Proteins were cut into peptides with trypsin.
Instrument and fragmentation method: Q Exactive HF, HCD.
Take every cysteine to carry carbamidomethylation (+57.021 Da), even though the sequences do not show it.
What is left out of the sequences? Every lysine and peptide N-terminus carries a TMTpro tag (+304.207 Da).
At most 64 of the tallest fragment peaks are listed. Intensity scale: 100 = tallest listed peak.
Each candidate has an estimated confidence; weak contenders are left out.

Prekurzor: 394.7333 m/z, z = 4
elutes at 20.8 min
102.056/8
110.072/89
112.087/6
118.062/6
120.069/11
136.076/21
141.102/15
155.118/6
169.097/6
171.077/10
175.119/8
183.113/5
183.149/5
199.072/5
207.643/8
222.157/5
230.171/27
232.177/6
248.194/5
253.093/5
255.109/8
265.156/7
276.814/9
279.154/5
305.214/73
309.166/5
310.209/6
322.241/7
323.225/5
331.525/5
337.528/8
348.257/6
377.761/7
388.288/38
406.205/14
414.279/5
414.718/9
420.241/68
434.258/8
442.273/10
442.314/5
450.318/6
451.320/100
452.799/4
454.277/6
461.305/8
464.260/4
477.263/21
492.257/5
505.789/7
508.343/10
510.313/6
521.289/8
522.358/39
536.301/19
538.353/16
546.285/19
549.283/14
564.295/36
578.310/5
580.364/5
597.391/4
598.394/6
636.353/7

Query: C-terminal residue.
Lysine [K].

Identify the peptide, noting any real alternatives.
DHDRPLSK (secure)

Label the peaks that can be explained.
110.072,immonium H
112.087,immonium R-NH3
276.814,b4^3
279.154,b2^2
305.214,tag ion
309.166,b5^3
406.205,b4-NH3^2
414.718,b4^2
420.241,b1
451.320,y1
452.799,y5^2
454.277,RPLS internal
510.313,y6^2
538.353,y2

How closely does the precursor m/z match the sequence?
Theoretical m/z = 394.7329, thus error = +1.0 ppm.

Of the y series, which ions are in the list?
y1, y2, y5 and y6.